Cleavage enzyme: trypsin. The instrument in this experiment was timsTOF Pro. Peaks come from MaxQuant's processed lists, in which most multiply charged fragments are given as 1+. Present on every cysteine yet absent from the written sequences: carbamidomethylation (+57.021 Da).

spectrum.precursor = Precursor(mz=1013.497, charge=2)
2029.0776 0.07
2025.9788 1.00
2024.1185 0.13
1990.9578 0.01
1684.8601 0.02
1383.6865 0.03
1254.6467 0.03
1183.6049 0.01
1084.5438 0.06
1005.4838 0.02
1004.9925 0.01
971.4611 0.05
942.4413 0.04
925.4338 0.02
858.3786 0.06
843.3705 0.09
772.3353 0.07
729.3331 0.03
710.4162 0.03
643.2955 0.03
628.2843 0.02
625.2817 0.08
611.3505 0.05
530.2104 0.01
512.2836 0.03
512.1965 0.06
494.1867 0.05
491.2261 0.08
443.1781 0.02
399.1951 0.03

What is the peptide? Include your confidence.
(pyro)-QTETSLEAVLLETHPCSK (99%)

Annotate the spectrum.
491.2261 = y4, 628.2843 = y5, 729.3331 = y6, 858.3786 = y7, 971.4611 = y8, 1084.5438 = y9, 1183.6049 = y10, 1254.6467 = y11, 1383.6865 = y12, 1684.8601 = y15, 443.1781 = b4, 530.2104 = b5, 643.2955 = b6, 772.3353 = b7, 843.3705 = b8, 942.4413 = b9, 512.1965 = b5-H2O, 625.2817 = b6-H2O, 1004.9925 = p-NH3++, 2025.9788 = p

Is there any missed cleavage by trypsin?
There are none.

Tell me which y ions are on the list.
y4, y5, y6, y7, y8, y9, y10, y11, y12 and y15.

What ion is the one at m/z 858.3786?
At m/z 858.3786 the ion is y7, which denotes the last 7 residues (ETHPCSK), charge 1+.